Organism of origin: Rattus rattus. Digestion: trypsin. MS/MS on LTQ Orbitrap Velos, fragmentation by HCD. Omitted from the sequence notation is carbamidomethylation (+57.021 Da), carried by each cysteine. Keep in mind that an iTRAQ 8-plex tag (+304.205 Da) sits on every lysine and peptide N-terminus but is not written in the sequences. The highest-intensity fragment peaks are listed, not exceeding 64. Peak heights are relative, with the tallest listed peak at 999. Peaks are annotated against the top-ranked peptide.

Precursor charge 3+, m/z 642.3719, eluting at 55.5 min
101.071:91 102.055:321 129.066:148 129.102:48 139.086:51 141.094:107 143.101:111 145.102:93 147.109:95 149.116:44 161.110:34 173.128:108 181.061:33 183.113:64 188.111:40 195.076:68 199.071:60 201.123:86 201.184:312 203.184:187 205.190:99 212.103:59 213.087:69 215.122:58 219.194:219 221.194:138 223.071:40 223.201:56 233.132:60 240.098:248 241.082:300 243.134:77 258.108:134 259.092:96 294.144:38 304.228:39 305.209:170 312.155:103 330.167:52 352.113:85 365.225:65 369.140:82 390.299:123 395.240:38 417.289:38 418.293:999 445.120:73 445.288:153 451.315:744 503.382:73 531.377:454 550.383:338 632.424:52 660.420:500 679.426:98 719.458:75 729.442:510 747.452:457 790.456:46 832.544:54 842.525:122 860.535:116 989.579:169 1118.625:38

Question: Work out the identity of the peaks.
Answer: [(418.293, "b1+"), (451.315, "y1+"), (729.442, "b4-H2O+"), (660.420, "b3+"), (747.452, "b4+"), (531.377, "b2+"), (550.383, "y2+"), (102.055, "imm(E)"), (241.082, "int EE-H2O"), (240.098, "int EQ-H2O"), (305.209, "whole tag"), (989.579, "b6+"), (258.108, "int EQ"), (390.299, "a1+"), (842.525, "b5-H2O+"), (860.535, "b5+"), (173.128, "int SL-CO"), (312.155, "int LES-H2O"), (679.426, "y3+"), (259.092, "int EE"), (101.071, "imm(Q)"), (201.123, "int SL"), (243.134, "int LE"), (719.458, "a4+"), (503.382, "a2+"), (183.113, "int SL-H2O"), (832.544, "a5+"), (330.167, "int LES"), (632.424, "a3+"), (790.456, "y4-NH3+"), (1118.625, "b7+"), (395.240, "y4-H2O++")]

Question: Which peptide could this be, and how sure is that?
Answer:
1. LLESLEEQEVK, probability 99%

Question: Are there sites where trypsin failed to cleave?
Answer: Count: 0.

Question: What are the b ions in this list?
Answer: b1, b2, b3, b4, b5, b6 and b7.

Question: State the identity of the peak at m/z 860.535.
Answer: Peak at m/z 860.535, assigned b5+: the first 5 residues (LLESL), charge 1+.